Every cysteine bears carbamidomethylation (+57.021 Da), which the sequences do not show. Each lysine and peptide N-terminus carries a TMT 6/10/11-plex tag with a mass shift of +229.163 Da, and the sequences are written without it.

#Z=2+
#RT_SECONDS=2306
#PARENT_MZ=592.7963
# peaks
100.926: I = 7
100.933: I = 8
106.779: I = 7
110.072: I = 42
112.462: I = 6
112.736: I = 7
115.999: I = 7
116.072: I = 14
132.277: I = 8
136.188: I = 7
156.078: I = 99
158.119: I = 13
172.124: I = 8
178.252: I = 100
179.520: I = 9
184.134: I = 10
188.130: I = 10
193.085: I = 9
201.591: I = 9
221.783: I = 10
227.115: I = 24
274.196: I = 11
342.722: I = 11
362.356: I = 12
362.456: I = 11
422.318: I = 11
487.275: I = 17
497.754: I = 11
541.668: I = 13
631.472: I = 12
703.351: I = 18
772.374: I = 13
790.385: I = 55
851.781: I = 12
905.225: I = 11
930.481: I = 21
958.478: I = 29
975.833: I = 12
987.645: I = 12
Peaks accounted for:
| m/z | ion |
|---|---|
| 156.078 | y1 +H |
| 227.115 | y2 +A |
| 487.275 | b2 +EQ |
| 703.351 | b4 +SE |
| 790.385 | b5 +S |
| 958.478 | b7 +PA |
| 772.374 | b5-H2O |
| 930.481 | a7 |
| 110.072 | immonium H |
Top hit: EQSESPAAH [99%]
Elemental formula: C46[13C]4H78N13[15N]O19
Monoisotopic mass: 1183.5672 Da
Explained intensity: 45%
From protein: IstB domain protein ATP-binding protein (Dhaf_2785, B8FX90)
Position in protein: 21-29
Taxon: Desulfitobacterium hafniense
Specificity: one end was not made by the enzyme
Stretches of unproven order: E1-Q2, S3-E4, P6-A7

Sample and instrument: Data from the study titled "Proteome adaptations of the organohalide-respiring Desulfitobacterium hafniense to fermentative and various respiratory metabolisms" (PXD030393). The sample was obtained from Desulfitobacterium hafniense DCB-2. Experimental condition: strain: DCB-2; material: cells; extract: OFF-Gel peptide fraction; fraction: 02. The digestion used trypsin. The fragmentation method was HCD, and the measurements were made on Orbitrap Fusion Lumos.